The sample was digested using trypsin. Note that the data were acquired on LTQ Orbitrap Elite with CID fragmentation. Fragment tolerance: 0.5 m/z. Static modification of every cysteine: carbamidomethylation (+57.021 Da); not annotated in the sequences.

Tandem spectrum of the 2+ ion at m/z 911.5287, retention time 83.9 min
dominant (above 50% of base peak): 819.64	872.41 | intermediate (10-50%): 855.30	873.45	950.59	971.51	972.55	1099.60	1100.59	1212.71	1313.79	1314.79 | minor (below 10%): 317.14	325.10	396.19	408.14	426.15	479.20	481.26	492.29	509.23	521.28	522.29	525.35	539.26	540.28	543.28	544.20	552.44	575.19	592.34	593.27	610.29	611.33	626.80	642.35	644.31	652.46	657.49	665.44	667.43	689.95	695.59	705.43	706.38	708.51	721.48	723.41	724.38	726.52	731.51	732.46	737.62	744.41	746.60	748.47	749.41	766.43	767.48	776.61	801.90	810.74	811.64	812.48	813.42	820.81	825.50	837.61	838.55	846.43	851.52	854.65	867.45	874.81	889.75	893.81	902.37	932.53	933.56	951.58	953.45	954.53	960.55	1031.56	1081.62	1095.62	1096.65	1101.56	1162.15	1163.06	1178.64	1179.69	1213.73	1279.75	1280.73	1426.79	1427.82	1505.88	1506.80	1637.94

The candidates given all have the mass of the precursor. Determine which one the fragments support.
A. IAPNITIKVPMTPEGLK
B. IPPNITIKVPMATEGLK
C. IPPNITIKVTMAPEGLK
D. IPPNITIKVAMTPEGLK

Candidate A. Compare the matched b and y ions: 24 for A, 7 for B, 10 for C and 10 for D.

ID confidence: 99%
Fragment assignments: 317.14: y3, 492.29: b5-NH3, 509.23: b5, 543.28: y5, 544.20: y5 iso1, 592.34: b6-H2O, 610.29: b6, 611.33: b6 iso1, 644.31: y6, 705.43: b7-H2O, 723.41: b7, 724.38: b7 iso1, 819.64: y15 2+, 855.30: y16 2+ or y8-NH3, 872.41: y8, 873.45: y8 iso1, 932.53: b9-H2O, 950.59: b9, 951.58: b9 iso1, 953.45: y9-H2O, 971.51: y9, 972.55: y9 iso1, 1099.60: y10, 1100.59: y10 iso1, 1178.64: b11, 1179.69: b11 iso1, 1212.71: y11, 1213.73: y11 iso1, 1279.75: b12, 1280.73: b12 iso1, 1313.79: y12, 1314.79: y12 iso1, 1505.88: b14, 1506.80: b14 iso1